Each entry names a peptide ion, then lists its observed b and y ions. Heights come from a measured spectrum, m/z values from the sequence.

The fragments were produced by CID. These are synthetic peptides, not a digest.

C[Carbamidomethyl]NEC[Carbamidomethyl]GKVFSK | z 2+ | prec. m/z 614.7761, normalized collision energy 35
```text
234.145=412 [y2]
275.081=353 [b2]
381.213=882 [y3]
404.123=471 [b3]
413.218=59 [y7++]
480.282=706 [y4]
534.761=235 [y9++]
541.723=118 [b9++]
564.154=177 [b4]
608.377=118 [y5]
621.176=59 [b5]
665.398=471 [y6]
749.271=235 [b6]
825.429=1000 [y7]
848.339=588 [b7]
954.471=647 [y8]
995.407=647 [b8]
1082.439=353 [b9]
```

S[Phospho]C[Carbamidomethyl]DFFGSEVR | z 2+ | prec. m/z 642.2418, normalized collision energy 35
```text
274.187=110 [y2]
328.036=50 [b2]
347.680=10 [y6++]
403.230=120 [y3]
421.214=20 [y7++]
443.063=80 [b3]
478.727=40 [y8++]
490.262=210 [y4]
547.283=1000 [y5]
558.743=90 [y9++]
590.132=220 [b4]
694.352=580 [y6]
737.200=150 [b5]
794.221=20 [b6]
841.420=270 [y7]
881.254=20 [b7]
956.447=90 [y8]
1010.296=80 [b8]
1109.365=60 [b9]
```

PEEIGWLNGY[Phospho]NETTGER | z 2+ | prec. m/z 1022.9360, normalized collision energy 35
```text
304.162=20 [y2]
356.145=160 [b3]
361.183=60 [y3]
462.231=90 [y4]
469.229=180 [b4]
525.200=30 [y8++]
526.251=50 [b5]
553.711=20 [y9++]
563.278=190 [y5]
610.733=20 [y10++]
667.275=40 [y11++]
692.321=130 [y6]
712.330=280 [b6]
760.314=60 [y12++]
788.825=70 [y13++]
806.364=160 [y7]
825.414=260 [b7]
845.367=70 [y14++]
909.888=90 [y15++]
939.457=140 [b8]
974.410=310 [y16++]
996.479=290 [b9]
1049.394=80 [y8]
1106.415=670 [y9]
1220.458=1000 [y10]
1239.508=70 [b10]
1333.542=780 [y11]
1353.551=70 [b11]
1482.594=90 [b12]
1519.621=210 [y12]
1576.643=600 [y13]
1583.641=60 [b13]
1684.689=20 [b14]
1689.727=190 [y14]
1741.711=20 [b15]
1818.769=20 [y15]
1870.753=60 [b16]
```

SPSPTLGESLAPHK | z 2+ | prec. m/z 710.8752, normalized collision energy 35
```text
272.124=70 [b3]
284.172=60 [y2]
369.177=10 [b4]
381.224=460 [y3]
452.262=180 [y4]
470.225=30 [b5]
476.267=20 [y9++]
526.790=40 [y10++]
565.346=240 [y5]
575.317=930 [y11++]
583.309=140 [b6]
618.833=600 [y12++]
637.822=140 [b13++]
640.330=30 [b7]
652.378=220 [y6]
667.359=250 [y13++]
769.373=110 [b8]
781.420=130 [y7]
838.442=1000 [y8]
856.405=70 [b9]
951.526=330 [y9]
969.489=120 [b10]
1040.526=360 [b11]
1052.573=110 [y10]
1137.579=20 [b12]
1149.626=520 [y11]
1236.658=170 [y12]
1274.638=70 [b13]
```

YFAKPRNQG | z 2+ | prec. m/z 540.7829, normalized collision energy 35
```text
311.139=270 [b2]
350.198=40 [y6++]
382.176=110 [b3]
385.717=180 [y7++]
459.251=180 [y8++]
474.242=30 [y4]
503.267=40 [b8++]
510.271=50 [b4]
571.295=1000 [y5]
699.390=190 [y6]
763.425=10 [b6]
770.427=380 [y7]
```

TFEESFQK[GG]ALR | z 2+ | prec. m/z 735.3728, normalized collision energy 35
```text
249.123=180 [b2]
288.203=260 [y2]
359.240=460 [y3]
378.166=150 [b3]
438.756=30 [y6++]
482.272=70 [y7++]
507.209=150 [b4]
546.793=80 [y8++]
556.256=10 [b8++]
594.241=180 [b5]
601.378=740 [y4]
611.315=620 [y9++]
684.849=110 [y10++]
729.437=160 [y5]
741.309=40 [b6]
869.368=130 [b7]
876.505=600 [y6]
963.537=1000 [y7]
1092.580=570 [y8]
1111.505=240 [b8]
1182.543=180 [b9]
1221.622=400 [y9]
1295.627=360 [b10]
```

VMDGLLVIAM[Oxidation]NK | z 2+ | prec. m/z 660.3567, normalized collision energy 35
```text
231.116=79 [b2]
261.156=211 [y2]
346.143=118 [b3]
403.165=105 [b4]
408.191=526 [y3]
459.278=53 [y8++]
479.228=816 [y4]
487.789=79 [y9++]
516.249=237 [b5]
545.302=132 [y10++]
592.312=1000 [y5]
610.823=276 [y11++]
629.333=829 [b6]
691.381=724 [y6]
728.401=684 [b7]
804.465=684 [y7]
841.485=474 [b8]
912.522=368 [b9]
917.549=79 [y8]
974.570=158 [y9]
1059.558=211 [b10]
1089.597=290 [y10]
1173.601=197 [b11]
1220.638=26 [y11]
```

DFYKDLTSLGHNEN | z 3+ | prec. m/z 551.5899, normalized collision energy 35
```text
262.103=10 [y2]
263.103=110 [b2]
277.634=10 [b4++]
342.159=80 [y6++]
376.146=30 [y3]
385.675=140 [y7++]
391.690=20 [b6++]
426.166=30 [b3]
436.199=60 [y8++]
442.213=170 [b7++]
485.729=50 [b8++]
492.741=30 [y9++]
513.205=90 [y4]
542.271=80 [b9++]
570.227=550 [y5]
570.782=190 [b10++]
614.302=60 [y11++]
639.312=50 [b11++]
669.288=50 [b5]
683.311=180 [y6]
695.833=490 [y12++]
760.854=1000 [b13++]
770.343=160 [y7]
782.372=60 [b6]
883.420=130 [b7]
970.452=110 [b8]
```

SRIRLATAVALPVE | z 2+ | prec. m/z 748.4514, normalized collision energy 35
```text
244.140=20 [b2]
247.129=20 [y2]
344.182=230 [y3]
399.751=40 [b7++]
435.269=70 [b8++]
457.266=60 [y4]
484.804=220 [b9++]
513.326=50 [b4]
520.322=760 [b10++]
528.303=20 [y5]
570.343=30 [y11++]
576.864=1000 [b11++]
625.391=430 [b12++]
626.410=50 [b5]
627.371=40 [y6]
674.925=350 [b13++]
697.447=80 [b6]
698.408=90 [y7]
704.935=100 [y13++]
798.494=20 [b7]
799.456=10 [y8]
869.532=40 [b8]
870.493=20 [y9]
968.600=60 [b9]
983.577=80 [y10]
1039.637=110 [b10]
1139.678=20 [y11]
1152.721=270 [b11]
1252.762=70 [y12]
```

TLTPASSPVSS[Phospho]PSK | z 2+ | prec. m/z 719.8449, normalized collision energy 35
```text
215.139=30 [b2]
316.187=140 [b3]
331.198=20 [y3]
484.277=30 [b5]
498.196=10 [y4]
513.729=60 [y10++]
562.255=1000 [y11++]
571.309=30 [b6]
585.228=30 [y5]
612.779=990 [y12++]
658.341=30 [b7]
684.296=20 [y6]
781.349=90 [y7]
854.462=10 [b9]
868.381=90 [y8]
955.413=90 [y9]
1026.450=50 [y10]
1123.503=650 [y11]
1224.551=80 [y12]
```

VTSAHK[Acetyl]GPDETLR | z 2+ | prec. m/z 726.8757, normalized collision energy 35
```text
288.203=10 [y2]
333.682=20 [b6++]
389.251=50 [y3]
468.233=90 [b9++]
479.254=20 [y8++]
496.251=110 [b5]
518.293=300 [y4]
547.783=280 [y9++]
583.302=100 [y10++]
626.818=260 [y11++]
633.320=20 [y5]
639.820=10 [b12++]
666.357=470 [b6]
677.341=140 [y12++]
730.373=20 [y6]
787.394=1000 [y7]
935.458=220 [b9]
957.500=490 [y8]
1064.501=70 [b10]
1094.559=140 [y9]
1165.596=40 [y10]
1252.628=30 [y11]
1278.632=40 [b12]
```

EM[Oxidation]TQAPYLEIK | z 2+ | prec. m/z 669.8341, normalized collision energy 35
```text
260.197=70 [y2]
277.085=20 [b2]
389.239=80 [y3]
502.324=60 [y4]
506.192=20 [b4]
531.795=80 [y9++]
577.229=40 [b5]
762.440=1000 [y6]
833.477=460 [y7]
950.429=10 [b8]
961.535=70 [y8]
1062.583=140 [y9]
1079.471=30 [b9]
1192.555=20 [b10]
```

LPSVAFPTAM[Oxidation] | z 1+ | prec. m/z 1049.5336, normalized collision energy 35
```text
397.245=20 [b4]
435.191=860 [y4]
468.282=40 [b5]
582.259=520 [y5]
615.350=500 [b6]
653.296=110 [y6]
712.403=40 [b7]
752.365=30 [y7]
813.451=140 [b8]
839.397=80 [y8]
884.488=1000 [b9]
936.450=120 [y9]
```